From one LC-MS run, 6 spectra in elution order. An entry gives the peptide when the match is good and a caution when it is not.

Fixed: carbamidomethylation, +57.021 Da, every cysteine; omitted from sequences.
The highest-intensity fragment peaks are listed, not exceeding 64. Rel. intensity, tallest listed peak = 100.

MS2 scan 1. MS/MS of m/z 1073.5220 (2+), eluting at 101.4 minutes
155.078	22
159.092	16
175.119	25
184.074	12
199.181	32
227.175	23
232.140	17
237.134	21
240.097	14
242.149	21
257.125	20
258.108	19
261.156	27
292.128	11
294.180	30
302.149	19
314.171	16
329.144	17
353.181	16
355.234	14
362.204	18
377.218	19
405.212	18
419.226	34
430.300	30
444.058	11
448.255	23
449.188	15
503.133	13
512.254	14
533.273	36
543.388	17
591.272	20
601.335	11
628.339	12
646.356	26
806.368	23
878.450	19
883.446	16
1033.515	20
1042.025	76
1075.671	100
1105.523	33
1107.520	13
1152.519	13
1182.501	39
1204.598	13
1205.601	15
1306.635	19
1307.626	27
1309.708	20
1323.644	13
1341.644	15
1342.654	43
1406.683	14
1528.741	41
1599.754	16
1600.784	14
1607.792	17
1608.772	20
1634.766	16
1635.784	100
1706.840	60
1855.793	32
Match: ILQEAWHVGRDEAEAM[Oxidation]FK
Estimated confidence: very likely, 90%
Fragment matches:
155.078	22	?
159.092	16	imm W
175.119	25	?
184.074	12	?
199.181	32	a2+
227.175	23	b2+
232.140	17	?
237.134	21	?
240.097	14	?
242.149	21	?
257.125	20	?
258.108	19	?
261.156	27	?
292.128	11	?
294.180	30	y2+
302.149	19	?
314.171	16	?
329.144	17	?
353.181	16	?
355.234	14	b3+
362.204	18	?
377.218	19	y3-CH4SO+
405.212	18	?
419.226	34	?
430.300	30	?
444.058	11	?
448.255	23	y4-CH4SO+
449.188	15	?
503.133	13	?
512.254	14	y4+
533.273	36	?
543.388	17	?
591.272	20	?
601.335	11	?
628.339	12	?
646.356	26	?
806.368	23	?
878.450	19	b7+
883.446	16	?
1033.515	20	?
1042.025	76	?
1075.671	100	?
1105.523	33	y10-CH4SO+
1107.520	13	?
1152.519	13	?
1182.501	39	?
1204.598	13	y11-CH4SO+
1205.601	15	y11-CH4SO+ M+1
1306.635	19	?
1307.626	27	?
1309.708	20	?
1323.644	13	?
1341.644	15	y12-CH4SO+
1342.654	43	?
1406.683	14	?
1528.741	41	?
1599.754	16	?
1600.784	14	?
1607.792	17	?
1608.772	20	?
1634.766	16	?
1635.784	100	?
1706.840	60	?
1855.793	32	?
Likely interfering peptide: IIPGFM[Oxidation]CQGGDFTNGDGTGGK, 2+, precursor 1072.97. Ions: y3+ 261.156, y4+ 362.204, y5+ 419.226, y7+ 591.272, y9+ 806.368, y13+ 1182.501

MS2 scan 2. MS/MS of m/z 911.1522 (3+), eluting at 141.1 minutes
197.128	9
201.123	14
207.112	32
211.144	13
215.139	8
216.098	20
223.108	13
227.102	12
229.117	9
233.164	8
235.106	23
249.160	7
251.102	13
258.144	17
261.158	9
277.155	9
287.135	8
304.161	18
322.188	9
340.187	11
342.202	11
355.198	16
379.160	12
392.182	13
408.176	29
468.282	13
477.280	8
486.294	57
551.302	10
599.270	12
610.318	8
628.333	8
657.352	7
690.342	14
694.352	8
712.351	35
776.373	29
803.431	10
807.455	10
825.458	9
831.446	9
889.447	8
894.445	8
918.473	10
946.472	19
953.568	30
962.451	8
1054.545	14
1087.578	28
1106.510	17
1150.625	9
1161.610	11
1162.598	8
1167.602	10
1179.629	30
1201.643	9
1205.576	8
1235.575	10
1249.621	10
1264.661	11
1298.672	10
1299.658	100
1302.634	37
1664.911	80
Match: YASQYIDLLPEKEDLPEKLPIEK
Estimated confidence: toss-up, 60%
Other contenders: something unlisted, toss-up, 40%
Fragment matches:
197.128	9	?
201.123	14	?
207.112	32	a2+
211.144	13	?
215.139	8	?
216.098	20	?
223.108	13	?
227.102	12	?
229.117	9	?
233.164	8	?
235.106	23	b2+
249.160	7	?
251.102	13	?
258.144	17	y2-H2O+
261.158	9	?
277.155	9	?
287.135	8	internal ASQ
304.161	18	?
322.188	9	?
340.187	11	internal LPE
342.202	11	internal IDL
355.198	16	internal PEK
379.160	12	internal SQY
392.182	13	internal YID
408.176	29	?
468.282	13	y4-H2O+
477.280	8	y8++
486.294	57	y4+
551.302	10	?
599.270	12	internal PEKED
610.318	8	?
628.333	8	?
657.352	7	?
690.342	14	?
694.352	8	?
712.351	35	internal PEKEDL
776.373	29	?
803.431	10	?
807.455	10	?
825.458	9	?
831.446	9	?
889.447	8	?
894.445	8	?
918.473	10	?
946.472	19	?
953.568	30	y8+
962.451	8	?
1054.545	14	?
1087.578	28	?
1106.510	17	?
1150.625	9	?
1161.610	11	?
1162.598	8	?
1167.602	10	?
1179.629	30	?
1201.643	9	?
1205.576	8	?
1235.575	10	?
1249.621	10	?
1264.661	11	?
1298.672	10	?
1299.658	100	?
1302.634	37	?
1664.911	80	y14+

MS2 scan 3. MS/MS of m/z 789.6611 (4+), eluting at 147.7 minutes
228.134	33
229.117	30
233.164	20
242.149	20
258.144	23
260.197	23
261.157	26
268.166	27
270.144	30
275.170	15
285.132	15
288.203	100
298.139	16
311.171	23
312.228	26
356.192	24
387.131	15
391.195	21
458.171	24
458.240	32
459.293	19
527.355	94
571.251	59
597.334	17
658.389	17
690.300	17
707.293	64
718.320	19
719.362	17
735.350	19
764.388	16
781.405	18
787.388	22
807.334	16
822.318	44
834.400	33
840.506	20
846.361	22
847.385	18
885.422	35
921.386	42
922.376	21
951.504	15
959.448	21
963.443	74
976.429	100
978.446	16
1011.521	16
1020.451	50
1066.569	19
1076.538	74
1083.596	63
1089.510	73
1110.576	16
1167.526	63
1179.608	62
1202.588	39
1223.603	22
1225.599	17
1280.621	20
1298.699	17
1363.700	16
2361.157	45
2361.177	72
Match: VIVINAADPMADKLNDIHDVDTHMPGLLK
Estimated confidence: very likely, 90%
Fragment matches:
228.134	33	?
229.117	30	?
233.164	20	?
242.149	20	?
258.144	23	?
260.197	23	y2+
261.157	26	?
268.166	27	?
270.144	30	?
275.170	15	?
285.132	15	?
288.203	100	?
298.139	16	?
311.171	23	?
312.228	26	b3+
356.192	24	?
387.131	15	?
391.195	21	?
458.171	24	?
458.240	32	?
459.293	19	?
527.355	94	y5+
571.251	59	?
597.334	17	?
658.389	17	y6+
690.300	17	?
707.293	64	?
718.320	19	?
719.362	17	?
735.350	19	?
764.388	16	?
781.405	18	?
787.388	22	y21+++
807.334	16	?
822.318	44	?
834.400	33	?
840.506	20	?
846.361	22	?
847.385	18	?
885.422	35	?
921.386	42	?
922.376	21	?
951.504	15	?
959.448	21	?
963.443	74	?
976.429	100	?
978.446	16	?
1011.521	16	y9+
1020.451	50	?
1066.569	19	?
1076.538	74	?
1083.596	63	?
1089.510	73	?
1110.576	16	y10+
1167.526	63	?
1179.608	62	?
1202.588	39	?
1223.603	22	?
1225.599	17	?
1280.621	20	?
1298.699	17	?
1363.700	16	?
2361.157	45	?
2361.177	72	b22+

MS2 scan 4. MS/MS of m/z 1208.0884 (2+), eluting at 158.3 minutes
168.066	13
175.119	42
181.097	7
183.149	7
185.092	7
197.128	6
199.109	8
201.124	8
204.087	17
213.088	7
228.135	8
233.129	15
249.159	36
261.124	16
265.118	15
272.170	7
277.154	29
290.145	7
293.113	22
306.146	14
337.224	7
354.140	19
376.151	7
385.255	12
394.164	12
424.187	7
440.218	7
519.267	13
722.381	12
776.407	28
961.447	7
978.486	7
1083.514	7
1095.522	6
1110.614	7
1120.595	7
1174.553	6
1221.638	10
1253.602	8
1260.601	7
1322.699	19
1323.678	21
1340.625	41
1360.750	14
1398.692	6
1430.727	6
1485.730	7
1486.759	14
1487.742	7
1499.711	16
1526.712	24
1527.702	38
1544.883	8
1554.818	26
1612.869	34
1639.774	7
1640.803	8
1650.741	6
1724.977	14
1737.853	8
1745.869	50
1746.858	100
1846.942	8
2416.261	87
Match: TGFVGNSLLWSFQSDKEGWTR
Estimated confidence: very likely, 90%
Fragment matches:
168.066	13	?
175.119	42	y1+
181.097	7	?
183.149	7	?
185.092	7	?
197.128	6	?
199.109	8	?
201.124	8	?
204.087	17	?
213.088	7	?
228.135	8	?
233.129	15	?
249.159	36	?
261.124	16	?
265.118	15	?
272.170	7	?
277.154	29	?
290.145	7	?
293.113	22	?
306.146	14	b3+
337.224	7	?
354.140	19	?
376.151	7	?
385.255	12	?
394.164	12	?
424.187	7	?
440.218	7	?
519.267	13	y4+
722.381	12	?
776.407	28	b8+
961.447	7	y8-NH3+
978.486	7	?
1083.514	7	?
1095.522	6	?
1110.614	7	?
1120.595	7	?
1174.553	6	?
1221.638	10	?
1253.602	8	y10+
1260.601	7	?
1322.699	19	?
1323.678	21	?
1340.625	41	y11+
1360.750	14	?
1398.692	6	?
1430.727	6	?
1485.730	7	?
1486.759	14	?
1487.742	7	?
1499.711	16	?
1526.712	24	y12+
1527.702	38	y12+ M+1
1544.883	8	?
1554.818	26	?
1612.869	34	?
1639.774	7	b15+
1640.803	8	?
1650.741	6	?
1724.977	14	?
1737.853	8	?
1745.869	50	?
1746.858	100	?
1846.942	8	?
2416.261	87	?

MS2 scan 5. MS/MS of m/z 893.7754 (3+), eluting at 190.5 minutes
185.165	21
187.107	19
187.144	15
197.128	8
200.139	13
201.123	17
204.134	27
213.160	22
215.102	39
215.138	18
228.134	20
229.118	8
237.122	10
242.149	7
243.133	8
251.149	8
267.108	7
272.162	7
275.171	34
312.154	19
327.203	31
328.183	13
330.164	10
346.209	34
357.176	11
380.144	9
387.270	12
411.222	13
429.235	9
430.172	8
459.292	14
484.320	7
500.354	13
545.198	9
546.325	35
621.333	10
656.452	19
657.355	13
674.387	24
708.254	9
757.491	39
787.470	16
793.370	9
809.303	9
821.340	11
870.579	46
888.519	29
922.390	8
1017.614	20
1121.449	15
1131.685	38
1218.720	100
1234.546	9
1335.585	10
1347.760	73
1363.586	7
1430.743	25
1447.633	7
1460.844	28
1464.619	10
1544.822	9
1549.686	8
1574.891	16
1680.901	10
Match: VDLTYDYEHLGDQLETLQSLAAGK
Estimated confidence: near certain, 99%
Fragment matches:
185.165	21	?
187.107	19	a2+
187.144	15	?
197.128	8	?
200.139	13	?
201.123	17	?
204.134	27	y2+
213.160	22	?
215.102	39	b2+
215.138	18	?
228.134	20	?
229.118	8	?
237.122	10	?
242.149	7	?
243.133	8	?
251.149	8	?
267.108	7	?
272.162	7	internal SLA
275.171	34	y3+
312.154	19	internal DLT-H2O
327.203	31	?
328.183	13	b3+
330.164	10	internal DLT
346.209	34	y4+
357.176	11	internal DQL
380.144	9	internal TYD
387.270	12	?
411.222	13	b4-H2O+
429.235	9	b4+
430.172	8	internal YEH
459.292	14	y5+
484.320	7	?
500.354	13	?
545.198	9	internal DYEH
546.325	35	y6+
621.333	10	y12-NH3++
656.452	19	?
657.355	13	y7-NH3+
674.387	24	y7+
708.254	9	?
757.491	39	?
787.470	16	y8+
793.370	9	?
809.303	9	?
821.340	11	?
870.579	46	?
888.519	29	y9+
922.390	8	?
1017.614	20	?
1121.449	15	?
1131.685	38	?
1218.720	100	?
1234.546	9	?
1335.585	10	?
1347.760	73	?
1363.586	7	?
1430.743	25	y14+
1447.633	7	?
1460.844	28	?
1464.619	10	?
1544.822	9	?
1549.686	8	b13+
1574.891	16	?
1680.901	10	y16+

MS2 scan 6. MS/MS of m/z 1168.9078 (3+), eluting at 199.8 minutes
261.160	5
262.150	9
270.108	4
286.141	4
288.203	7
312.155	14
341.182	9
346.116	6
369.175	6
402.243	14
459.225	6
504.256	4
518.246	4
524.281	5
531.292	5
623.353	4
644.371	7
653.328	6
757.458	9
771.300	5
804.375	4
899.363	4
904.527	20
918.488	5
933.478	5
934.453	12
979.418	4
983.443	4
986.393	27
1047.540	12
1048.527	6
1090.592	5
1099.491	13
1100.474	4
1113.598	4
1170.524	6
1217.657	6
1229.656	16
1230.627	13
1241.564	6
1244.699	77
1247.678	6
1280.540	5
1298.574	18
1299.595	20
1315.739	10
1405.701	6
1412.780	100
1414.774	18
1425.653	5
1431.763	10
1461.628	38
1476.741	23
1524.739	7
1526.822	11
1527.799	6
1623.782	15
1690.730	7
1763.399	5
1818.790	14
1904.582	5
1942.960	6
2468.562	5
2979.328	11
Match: LPAEHLGDTLLSIAVGVGAGTAYGAALSQCGEYSR
Estimated confidence: very likely, 90%
Fragment matches:
261.160	5	?
262.150	9	y2+
270.108	4	?
286.141	4	?
288.203	7	?
312.155	14	?
341.182	9	?
346.116	6	internal QCG
369.175	6	?
402.243	14	?
459.225	6	?
504.256	4	?
518.246	4	?
524.281	5	b10++
531.292	5	?
623.353	4	?
644.371	7	?
653.328	6	?
757.458	9	?
771.300	5	y6+
804.375	4	?
899.363	4	y7+
904.527	20	?
918.488	5	?
933.478	5	?
934.453	12	b9+
979.418	4	y20-NH3++
983.443	4	?
986.393	27	y8+
1047.540	12	b10+
1048.527	6	?
1090.592	5	?
1099.491	13	y9+
1100.474	4	?
1113.598	4	?
1170.524	6	y10+
1217.657	6	?
1229.656	16	b12-H2O+
1230.627	13	?
1241.564	6	y11+
1244.699	77	?
1247.678	6	b12+
1280.540	5	y12-H2O+
1298.574	18	y12+
1299.595	20	?
1315.739	10	?
1405.701	6	?
1412.780	100	?
1414.774	18	?
1425.653	5	?
1431.763	10	b14+
1461.628	38	y13+
1476.741	23	?
1524.739	7	?
1526.822	11	?
1527.799	6	?
1623.782	15	?
1690.730	7	y16+
1763.399	5	?
1818.790	14	y18+
1904.582	5	?
1942.960	6	?
2468.562	5	?
2979.328	11	?

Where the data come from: Biological source: Schistosoma mansoni. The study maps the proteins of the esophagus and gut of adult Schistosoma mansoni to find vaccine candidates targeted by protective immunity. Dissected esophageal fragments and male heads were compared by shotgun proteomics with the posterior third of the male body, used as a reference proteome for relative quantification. Recorded for this sample: material: male head; time: adult, 45 days after mouse infection; sex: male. The digesting enzyme was trypsin.